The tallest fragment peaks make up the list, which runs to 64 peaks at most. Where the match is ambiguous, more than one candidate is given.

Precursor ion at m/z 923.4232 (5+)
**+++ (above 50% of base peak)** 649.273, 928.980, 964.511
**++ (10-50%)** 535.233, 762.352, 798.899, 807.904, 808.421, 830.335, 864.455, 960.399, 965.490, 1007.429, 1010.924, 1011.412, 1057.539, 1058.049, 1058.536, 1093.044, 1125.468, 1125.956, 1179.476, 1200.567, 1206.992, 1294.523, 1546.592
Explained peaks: y4 at 535.233, y5 at 649.273, y6 at 762.352, y8 at 1007.429, y10 at 1179.476, y11 at 1294.523, y13 at 1546.592, y14++ at 830.335, y16++ at 960.399, y17++ at 1010.924, y19++ at 1125.468, y20++ at 1206.992, b8 at 864.455, b17++ at 928.980, b18++ at 964.511, b19++ at 1057.539, b19++ isotope at 1058.049
Plausible peptides:
1. GIHKNDKAANDHLSILEAWSYNDTPYLHDDGDNMINMDNR - 90%
Mods: none
Formula: C196H294N58O68S2
Error: +0.5 ppm
Cleavages seen: 16 of 39
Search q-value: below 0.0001
Observed mass: 4612.080 Da

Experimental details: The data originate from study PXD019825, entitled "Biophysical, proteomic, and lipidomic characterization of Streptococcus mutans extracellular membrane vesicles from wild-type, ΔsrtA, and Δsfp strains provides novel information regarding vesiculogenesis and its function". The specimen is from Streptococcus mutans serotype C. Experimental condition: material: cytoplasmic membrane; medium: Terleckyj defined medium; genotype: srtA deletion. Proteolysis: trypsin. The mass spectrometer was Q Exactive HF.